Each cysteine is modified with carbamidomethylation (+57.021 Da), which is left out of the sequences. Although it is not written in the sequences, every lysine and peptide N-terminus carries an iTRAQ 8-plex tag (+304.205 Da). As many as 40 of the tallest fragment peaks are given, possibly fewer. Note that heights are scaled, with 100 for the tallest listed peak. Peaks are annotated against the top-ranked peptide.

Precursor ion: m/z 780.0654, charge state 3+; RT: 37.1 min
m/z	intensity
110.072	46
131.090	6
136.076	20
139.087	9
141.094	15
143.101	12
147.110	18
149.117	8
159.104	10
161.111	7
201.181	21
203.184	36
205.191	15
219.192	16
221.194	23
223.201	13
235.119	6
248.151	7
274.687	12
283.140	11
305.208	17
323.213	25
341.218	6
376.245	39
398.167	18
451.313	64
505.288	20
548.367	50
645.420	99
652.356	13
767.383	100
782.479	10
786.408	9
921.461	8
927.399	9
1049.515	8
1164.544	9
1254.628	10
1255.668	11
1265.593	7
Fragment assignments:
m/z 451.31: y(1)
m/z 548.37: y(2)
m/z 274.69: y(2)++
m/z 645.42: y(3)
m/z 323.21: y(3)++
m/z 782.48: y(4)
m/z 786.41: y(11)++
m/z 376.25: b(1)
m/z 505.29: b(2)
m/z 652.36: b(3)
m/z 767.38: b(4)
m/z 921.46: b(6)
m/z 1049.52: b(7)
m/z 1164.54: b(8)
m/z 1265.59: b(9)
m/z 235.12: internal HP
m/z 283.14: internal PGQ
m/z 398.17: internal DPGQ
m/z 110.07: H immonium
m/z 136.08: Y immonium
Sequences that fit: {"AEFDPGQDTYQHPPK": "99%"}
Modified residues: only the fixed ones | Theoretical neutral mass: 2337.1851 Da | Precursor error: -4.6 ppm | Intensity explained: 68% | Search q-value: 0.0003 | Observed mass: 2337.174 Da | Residues the ladder does not order: P5-G6, Y10-Q11

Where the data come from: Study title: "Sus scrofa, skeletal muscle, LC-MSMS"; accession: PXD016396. Taxon: Sus scrofa domesticus. Conditions of this sample: run type: fraction series; strain: Duroc x Landrace x Large White crossbred; material: longissimus dorsi skeletal muscle; multiplexed diets: control (1.31% lysine), lysine deficiency (0.83% lysine), lysine rescue, pooled reference; fraction: 8. The proteins were cleaved with trypsin. The fragmentation method was HCD, and the measurements were made on Orbitrap Fusion.